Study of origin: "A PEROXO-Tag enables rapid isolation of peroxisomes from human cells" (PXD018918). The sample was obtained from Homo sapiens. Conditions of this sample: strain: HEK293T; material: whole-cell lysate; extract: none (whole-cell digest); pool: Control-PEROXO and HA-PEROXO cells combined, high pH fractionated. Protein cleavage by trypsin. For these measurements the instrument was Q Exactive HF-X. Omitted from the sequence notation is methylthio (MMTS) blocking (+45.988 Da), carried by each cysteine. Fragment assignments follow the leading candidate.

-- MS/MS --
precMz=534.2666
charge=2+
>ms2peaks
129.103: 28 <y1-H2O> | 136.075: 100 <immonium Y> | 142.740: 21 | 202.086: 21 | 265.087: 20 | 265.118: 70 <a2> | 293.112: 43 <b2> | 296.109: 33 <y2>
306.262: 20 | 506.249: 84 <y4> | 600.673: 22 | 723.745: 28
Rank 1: YEVAVPLCK
Chance of being right: 0.90
Modified residues: only the fixed ones | Formula: C48H78N10O13S2 | Monoisotopic mass: 1066.5191 Da | Share of listed intensity explained: 73% | Bond coverage: 3 of 8 | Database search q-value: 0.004 | Precursor neutral mass: 1066.519 Da | Stretches of unproven order: Y1-E2, V3-V5, P6-L7, C8-K9